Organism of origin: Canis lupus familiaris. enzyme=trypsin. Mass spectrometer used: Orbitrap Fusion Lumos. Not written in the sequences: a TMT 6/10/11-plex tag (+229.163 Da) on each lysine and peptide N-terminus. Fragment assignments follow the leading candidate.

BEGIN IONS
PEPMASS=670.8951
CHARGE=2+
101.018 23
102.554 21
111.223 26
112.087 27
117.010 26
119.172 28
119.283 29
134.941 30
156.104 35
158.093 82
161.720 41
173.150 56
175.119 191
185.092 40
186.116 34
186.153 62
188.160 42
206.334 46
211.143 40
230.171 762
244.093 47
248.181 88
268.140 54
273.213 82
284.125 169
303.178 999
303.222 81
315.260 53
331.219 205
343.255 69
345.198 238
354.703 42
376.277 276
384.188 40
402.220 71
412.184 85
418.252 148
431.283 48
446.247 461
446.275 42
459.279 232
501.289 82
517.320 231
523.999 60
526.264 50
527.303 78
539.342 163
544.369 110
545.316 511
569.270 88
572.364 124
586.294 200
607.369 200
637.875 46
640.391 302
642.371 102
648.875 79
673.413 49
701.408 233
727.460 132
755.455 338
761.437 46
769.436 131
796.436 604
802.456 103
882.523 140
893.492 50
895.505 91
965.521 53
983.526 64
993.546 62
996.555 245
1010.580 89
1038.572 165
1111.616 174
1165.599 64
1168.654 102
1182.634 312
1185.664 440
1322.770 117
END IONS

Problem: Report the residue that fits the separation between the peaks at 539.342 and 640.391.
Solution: A gap of 101.049 fits threonine (T), residue mass 101.048.

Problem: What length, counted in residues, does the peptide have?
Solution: 7 residues.

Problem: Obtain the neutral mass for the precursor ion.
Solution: First m/z − 1.00728, then × 2: 1339.776 Da.

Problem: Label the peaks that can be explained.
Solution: 230.171 = cleaved tag | 303.222 = a1 | 331.219 = b1 | 376.277 = y1 | 431.283 = a2 | 459.279 = b2 | 539.342 = y2 | 544.369 = a3 | 572.364 = b3 | 640.391 = y3 | 673.413 = a4 | 701.408 = b4 | 769.436 = y4 | 802.456 = b5 | 882.523 = y5 | 965.521 = b6 | 993.546 = y6-NH3 | 1010.580 = y6

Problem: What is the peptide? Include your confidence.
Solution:
1. TQLETYK - high

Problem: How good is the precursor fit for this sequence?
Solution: +0.2 ppm, based on a calculated m/z of 670.8949.

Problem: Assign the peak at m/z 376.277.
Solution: You are looking at y1 at m/z 376.277, which corresponds to the last residue (K), charge 1+.

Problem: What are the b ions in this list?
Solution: b1, b2, b3, b4, b5 and b6.

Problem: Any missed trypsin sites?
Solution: Zero.